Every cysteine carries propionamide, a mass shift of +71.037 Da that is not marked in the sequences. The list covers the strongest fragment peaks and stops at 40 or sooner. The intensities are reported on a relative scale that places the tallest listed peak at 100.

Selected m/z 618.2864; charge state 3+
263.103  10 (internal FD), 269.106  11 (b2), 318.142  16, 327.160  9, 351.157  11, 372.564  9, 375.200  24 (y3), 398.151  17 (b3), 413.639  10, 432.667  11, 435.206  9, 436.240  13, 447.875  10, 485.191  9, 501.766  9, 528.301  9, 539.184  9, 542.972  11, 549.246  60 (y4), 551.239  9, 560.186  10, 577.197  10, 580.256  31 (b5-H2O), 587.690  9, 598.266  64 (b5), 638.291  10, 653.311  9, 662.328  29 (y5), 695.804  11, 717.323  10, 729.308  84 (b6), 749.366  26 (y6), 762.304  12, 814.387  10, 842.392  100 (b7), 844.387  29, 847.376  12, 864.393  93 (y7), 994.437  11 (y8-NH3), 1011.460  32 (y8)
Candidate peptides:
1. MHESLMLFDSICNNK (confidence 0.99)
PTMs: only the fixed ones; Calculated mass: 1851.8318 Da; Precursor mass error: +3.0 ppm; Intensity explained: 67%; Cleavages seen: 10 of 14; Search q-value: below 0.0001; Source protein: Guanine nucleotide-binding protein G(o) subunit alpha (GNAO1, P09471); Position in protein: 244-258; Observed mass: 1851.837 Da; Order not shown by the fragments: M1-H2, S4-L5, N13-K15

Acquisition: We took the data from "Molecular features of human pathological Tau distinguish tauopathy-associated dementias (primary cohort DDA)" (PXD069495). The biological source of the sample is Homo sapiens. Sample conditions: material: cerebral cortex; clinical group: Alzheimer disease; extract: sarkosyl-insoluble fraction. Peptides were produced with trypsin as the protease. The mass spectrometer was timsTOF Pro.